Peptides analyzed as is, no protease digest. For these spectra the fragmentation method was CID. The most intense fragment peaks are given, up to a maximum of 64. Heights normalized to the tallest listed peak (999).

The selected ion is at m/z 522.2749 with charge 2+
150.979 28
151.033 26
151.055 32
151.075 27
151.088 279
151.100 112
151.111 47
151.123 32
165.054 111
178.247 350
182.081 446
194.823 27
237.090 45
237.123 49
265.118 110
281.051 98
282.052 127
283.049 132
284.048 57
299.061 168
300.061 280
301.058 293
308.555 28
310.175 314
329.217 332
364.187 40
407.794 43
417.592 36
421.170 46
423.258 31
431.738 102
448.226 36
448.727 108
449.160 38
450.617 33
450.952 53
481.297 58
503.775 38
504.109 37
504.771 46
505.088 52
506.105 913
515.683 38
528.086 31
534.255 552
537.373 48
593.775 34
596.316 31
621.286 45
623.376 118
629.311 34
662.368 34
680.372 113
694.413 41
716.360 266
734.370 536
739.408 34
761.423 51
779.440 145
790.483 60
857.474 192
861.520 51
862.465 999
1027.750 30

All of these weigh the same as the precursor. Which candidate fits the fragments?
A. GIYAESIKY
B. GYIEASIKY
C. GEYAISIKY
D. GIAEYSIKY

Choose C, GEYAISIKY.

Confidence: 0.99
Peak labels: 182.08 is y_1; 310.18 is y_2; 329.22 is internal SIK; 421.17 is b_4; 423.26 is y_3; 431.74 is b_8^2; 534.26 is b_5; 621.29 is b_6; 623.38 is y_5; 694.41 is y_6; 716.36 is b_7-H2O; 734.37 is b_7; 857.47 is y_7; 862.47 is b_8